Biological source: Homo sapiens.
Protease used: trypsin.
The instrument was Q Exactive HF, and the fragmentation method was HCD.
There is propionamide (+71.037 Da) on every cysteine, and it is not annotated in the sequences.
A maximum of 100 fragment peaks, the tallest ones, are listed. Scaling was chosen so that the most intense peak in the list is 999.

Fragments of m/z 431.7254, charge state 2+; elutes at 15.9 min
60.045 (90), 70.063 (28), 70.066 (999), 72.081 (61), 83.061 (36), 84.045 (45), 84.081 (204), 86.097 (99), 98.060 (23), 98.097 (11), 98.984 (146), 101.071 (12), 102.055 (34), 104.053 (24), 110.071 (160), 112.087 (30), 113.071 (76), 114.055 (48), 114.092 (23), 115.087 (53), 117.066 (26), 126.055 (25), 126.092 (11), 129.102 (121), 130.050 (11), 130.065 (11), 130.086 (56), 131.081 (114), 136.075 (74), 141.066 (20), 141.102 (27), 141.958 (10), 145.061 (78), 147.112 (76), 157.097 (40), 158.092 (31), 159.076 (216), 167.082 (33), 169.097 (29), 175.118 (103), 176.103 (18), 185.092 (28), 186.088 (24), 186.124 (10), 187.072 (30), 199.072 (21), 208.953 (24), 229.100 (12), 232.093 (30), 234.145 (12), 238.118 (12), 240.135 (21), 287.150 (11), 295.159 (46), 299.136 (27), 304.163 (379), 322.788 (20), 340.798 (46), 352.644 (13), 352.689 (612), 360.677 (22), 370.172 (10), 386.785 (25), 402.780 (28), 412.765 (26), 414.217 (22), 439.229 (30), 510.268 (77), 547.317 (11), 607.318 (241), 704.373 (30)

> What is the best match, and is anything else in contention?
1. ASPPATYR, probability 0.99

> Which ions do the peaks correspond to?
70.066 imm(P)
352.689 y_6^2+
304.163 y_5^2+
607.318 y_5
159.076 b_2
131.081 a_2
175.118 y_1
60.045 imm(S)
510.268 y_4
136.075 imm(Y)
295.159 y_5-18^2+
157.097 int. SP-28
167.082 int. SP-18
158.092 y_1-17
439.229 y_3
112.087 imm(R-17)
704.373 y_6
169.097 int. PA
185.092 int. SP
141.102 int. PA-28
141.066 b_2-18
238.118 b_3-18

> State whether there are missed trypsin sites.
No missed cleavages.